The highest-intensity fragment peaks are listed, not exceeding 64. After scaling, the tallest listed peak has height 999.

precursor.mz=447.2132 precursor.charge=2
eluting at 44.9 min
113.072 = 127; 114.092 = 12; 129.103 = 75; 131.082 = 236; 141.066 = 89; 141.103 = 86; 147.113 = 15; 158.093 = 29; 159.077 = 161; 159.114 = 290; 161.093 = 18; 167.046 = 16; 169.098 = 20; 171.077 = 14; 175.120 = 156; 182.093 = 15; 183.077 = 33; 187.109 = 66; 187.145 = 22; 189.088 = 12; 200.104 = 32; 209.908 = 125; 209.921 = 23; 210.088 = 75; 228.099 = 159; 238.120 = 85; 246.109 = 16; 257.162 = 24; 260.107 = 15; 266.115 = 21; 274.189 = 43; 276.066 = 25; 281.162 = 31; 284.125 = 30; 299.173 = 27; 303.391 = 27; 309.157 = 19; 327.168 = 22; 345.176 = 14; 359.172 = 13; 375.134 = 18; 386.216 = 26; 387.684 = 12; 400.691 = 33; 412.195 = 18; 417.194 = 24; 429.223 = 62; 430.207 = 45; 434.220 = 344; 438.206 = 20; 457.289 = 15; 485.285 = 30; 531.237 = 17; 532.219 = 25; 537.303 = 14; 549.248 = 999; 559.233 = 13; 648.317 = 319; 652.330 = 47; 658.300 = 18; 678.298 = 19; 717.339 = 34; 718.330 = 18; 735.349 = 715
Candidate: GTSVDC(+57.02)VR
Assignment confidence: confident, 99%
Close rivals: none close
Modified residues: carbamidomethylation on C6
Formula: C34H60N12O14S
Mass error: +5.1 ppm
Share of listed intensity explained: 76%
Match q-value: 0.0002
Protein match: GM14349p (anon-WO0153538.36, Q9VAC1)
Cleavage: one end was not made by the enzyme
Stretches of unproven order: G1-T2
Labelled peaks: 131.082 a(2), 141.066 b(2)-H2O, 158.093 y(1)-NH3, 159.077 b(2), 159.114 internal SV-CO, 161.093 internal TS-CO, 169.098 internal SV-H2O, 171.077 internal TS-H2O, 175.120 y(1), 187.109 internal SV, 189.088 internal TS, 228.099 b(3)-H2O, 246.109 b(3), 257.162 y(2)-NH3, 260.107 internal C(+57.02)V, 274.189 y(2), 276.066 internal DC(+57.02), 327.168 b(4)-H2O, 345.176 b(4), 359.172 y(6)-H2O^2, 375.134 internal VDC(+57.02), 417.194 y(3)-NH3, 434.220 y(3), 438.206 prec-H2O^2, 531.237 y(4)-H2O, 532.219 y(4)-NH3, 549.248 y(4), 648.317 y(5), 717.339 y(6)-H2O, 735.349 y(6)

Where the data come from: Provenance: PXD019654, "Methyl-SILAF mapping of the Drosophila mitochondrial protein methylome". The origin of the sample is Drosophila melanogaster. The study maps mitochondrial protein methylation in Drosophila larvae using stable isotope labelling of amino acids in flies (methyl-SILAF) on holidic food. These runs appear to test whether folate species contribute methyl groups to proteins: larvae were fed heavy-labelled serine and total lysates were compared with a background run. For digestion, trypsin was used. The data were collected using HCD fragmentation.